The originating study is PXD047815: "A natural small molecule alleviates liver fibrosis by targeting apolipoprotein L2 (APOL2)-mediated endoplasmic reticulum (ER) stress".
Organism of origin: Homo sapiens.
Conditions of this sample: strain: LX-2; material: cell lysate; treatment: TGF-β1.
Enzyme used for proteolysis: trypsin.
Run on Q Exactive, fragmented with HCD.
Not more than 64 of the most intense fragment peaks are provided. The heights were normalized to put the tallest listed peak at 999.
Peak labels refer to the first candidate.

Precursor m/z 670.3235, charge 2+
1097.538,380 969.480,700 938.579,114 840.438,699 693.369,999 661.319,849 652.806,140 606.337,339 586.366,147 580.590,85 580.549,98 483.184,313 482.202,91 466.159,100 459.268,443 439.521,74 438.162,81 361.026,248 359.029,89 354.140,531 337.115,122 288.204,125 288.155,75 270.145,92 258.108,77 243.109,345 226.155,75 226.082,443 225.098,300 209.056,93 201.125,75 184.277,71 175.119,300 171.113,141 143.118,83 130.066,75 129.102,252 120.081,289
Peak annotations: y_1 +R = 175.12, y_2 +L = 288.20, y_4 +GN = 459.27, y_5 +F = 606.34, y_6 +S = 693.37, y_7 +F = 840.44, y_8 +E = 969.48, y_9 +Q = 1097.54, b_2 +QN = 243.11, b_2-H2O = 225.10, b_2-NH3 = 226.08, b_3-NH3 = 354.14, b_4-H2O = 482.20, b_4-NH3 = 483.18, parent-H2O++ = 661.32, internal-QE = 258.11, immonium F = 120.08
Proposed peptide: QNQEFSFGNLR, probability 0.99
Molecular formula: C58H86N18O19
Theoretical neutral mass: 1338.6317 Da
Intensity explained: 76%
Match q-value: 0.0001
Protein: CWF19-like protein 2 (CWF19L2, Q2TBE0)